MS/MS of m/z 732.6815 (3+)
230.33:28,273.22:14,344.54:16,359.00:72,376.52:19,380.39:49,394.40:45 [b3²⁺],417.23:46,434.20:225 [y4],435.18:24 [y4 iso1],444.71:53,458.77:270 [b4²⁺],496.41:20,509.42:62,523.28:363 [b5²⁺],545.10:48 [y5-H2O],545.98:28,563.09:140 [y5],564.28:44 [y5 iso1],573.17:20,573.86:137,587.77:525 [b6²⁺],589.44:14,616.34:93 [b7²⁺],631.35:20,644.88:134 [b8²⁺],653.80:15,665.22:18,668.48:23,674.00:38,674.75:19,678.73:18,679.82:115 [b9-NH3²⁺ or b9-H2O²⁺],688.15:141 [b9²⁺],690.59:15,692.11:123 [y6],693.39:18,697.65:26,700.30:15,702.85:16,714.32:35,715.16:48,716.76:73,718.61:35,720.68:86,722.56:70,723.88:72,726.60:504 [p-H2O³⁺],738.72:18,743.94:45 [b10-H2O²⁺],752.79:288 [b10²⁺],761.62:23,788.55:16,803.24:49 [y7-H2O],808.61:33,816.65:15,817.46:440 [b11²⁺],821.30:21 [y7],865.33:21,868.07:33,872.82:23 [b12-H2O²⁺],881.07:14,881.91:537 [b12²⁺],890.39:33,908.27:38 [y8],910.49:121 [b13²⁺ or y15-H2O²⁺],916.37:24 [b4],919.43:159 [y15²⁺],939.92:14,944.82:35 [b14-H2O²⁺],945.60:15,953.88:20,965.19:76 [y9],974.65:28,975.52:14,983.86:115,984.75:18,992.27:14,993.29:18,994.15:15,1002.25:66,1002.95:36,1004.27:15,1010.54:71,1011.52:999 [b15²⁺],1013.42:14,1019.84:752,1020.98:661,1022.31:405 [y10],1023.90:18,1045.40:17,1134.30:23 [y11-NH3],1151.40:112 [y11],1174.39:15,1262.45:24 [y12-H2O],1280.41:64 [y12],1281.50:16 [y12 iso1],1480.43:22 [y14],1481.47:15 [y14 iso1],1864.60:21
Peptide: [TMT6plex]-EK[TMT6plex]AEEEGGSEEEGSDR, 99%
Modifications: a TMT 6/10/11-plex tag on the N-terminus and a TMT 6/10/11-plex tag on K2
Molecular formula: C82[13C]8H144N22[15N]2O39
Matched intensity: 65%
Cleavages seen: 13 of 15
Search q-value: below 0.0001
Protein's organism: Mus musculus
Neutral mass: 2195.023 Da
Order taken from the database: G13-D15

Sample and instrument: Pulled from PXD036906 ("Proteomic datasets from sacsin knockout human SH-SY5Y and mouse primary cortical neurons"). Species: Mus musculus. Enzymatic digestion was performed using trypsin. Fragmentation mode: CID. Fragment masses are of low resolution, good to about 0.5 m/z.